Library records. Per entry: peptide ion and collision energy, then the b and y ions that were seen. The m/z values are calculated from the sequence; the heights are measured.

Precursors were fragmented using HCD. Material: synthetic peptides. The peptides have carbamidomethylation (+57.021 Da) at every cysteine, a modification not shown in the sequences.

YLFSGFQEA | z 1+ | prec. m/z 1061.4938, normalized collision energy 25
219.098 3 y(2)
277.155 35 b(2)
347.156 55 y(3)
424.223 26 b(3)
494.225 27 y(4)
511.255 20 b(4)
551.246 23 y(5)
568.277 60 b(5)
638.278 73 y(6)
715.345 84 b(6)
785.346 96 y(7)
843.404 87 b(7)
898.430 6 y(8)
972.446 100 b(8)

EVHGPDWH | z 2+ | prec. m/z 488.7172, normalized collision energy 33
156.077 100 y(1)
229.118 2 b(2)
342.156 62 y(2)
366.177 34 b(3)
374.662 77 y(6)^2
423.199 7 b(4)
424.196 8 y(7)^2
554.236 17 y(4)
611.257 63 y(5)
635.278 14 b(6)
748.316 20 y(6)
821.358 3 b(7)

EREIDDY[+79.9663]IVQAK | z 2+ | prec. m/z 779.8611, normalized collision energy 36
147.113 100 y(1)
218.150 92 y(2)
286.151 10 b(2)
346.208 36 y(3)
445.277 28 y(4)
528.278 10 b(4)
643.305 44 b(5)
758.332 84 b(6)
1001.361 96 b(7)
1031.444 11 y(8)
1114.445 85 b(8)
1213.514 51 b(9)